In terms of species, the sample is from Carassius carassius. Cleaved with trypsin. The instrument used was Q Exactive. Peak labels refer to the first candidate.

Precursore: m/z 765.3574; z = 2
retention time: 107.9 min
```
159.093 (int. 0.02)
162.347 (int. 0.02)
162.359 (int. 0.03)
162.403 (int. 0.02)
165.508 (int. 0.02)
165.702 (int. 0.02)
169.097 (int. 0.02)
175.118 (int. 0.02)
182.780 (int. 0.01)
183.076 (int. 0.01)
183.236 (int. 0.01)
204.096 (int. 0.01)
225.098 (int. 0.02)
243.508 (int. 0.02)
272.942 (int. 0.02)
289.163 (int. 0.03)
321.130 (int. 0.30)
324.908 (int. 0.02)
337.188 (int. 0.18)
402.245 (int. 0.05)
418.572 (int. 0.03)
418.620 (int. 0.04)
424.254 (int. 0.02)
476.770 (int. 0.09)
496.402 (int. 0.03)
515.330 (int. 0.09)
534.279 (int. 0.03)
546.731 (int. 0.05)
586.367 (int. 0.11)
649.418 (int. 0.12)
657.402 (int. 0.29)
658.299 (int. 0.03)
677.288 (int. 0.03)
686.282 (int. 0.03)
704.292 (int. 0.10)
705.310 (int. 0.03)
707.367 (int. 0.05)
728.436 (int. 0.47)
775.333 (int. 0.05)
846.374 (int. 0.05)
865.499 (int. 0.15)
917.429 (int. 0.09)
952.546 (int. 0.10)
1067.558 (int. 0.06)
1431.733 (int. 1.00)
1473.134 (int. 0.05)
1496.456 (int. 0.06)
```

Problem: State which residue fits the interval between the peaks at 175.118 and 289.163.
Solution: Observed 114.045, residue mass 114.043, matched to asparagine (N).

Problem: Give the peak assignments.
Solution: 175.118 -> y(1), 289.163 -> y(2), 402.245 -> y(3), 515.330 -> y(4), 586.367 -> y(5), 657.402 -> y(6), 728.436 -> y(7), 865.499 -> y(8), 476.770 -> y(9)(2+), 1067.558 -> y(10), 534.279 -> y(10)(2+), 183.076 -> b(2), 704.292 -> b(7)-98, 775.333 -> b(8)-98, 846.374 -> b(9)-98, 225.098 -> internal-SH

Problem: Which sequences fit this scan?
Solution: (pyro)-QAS(ph)LDSHAAALLNR
P(correct): 99%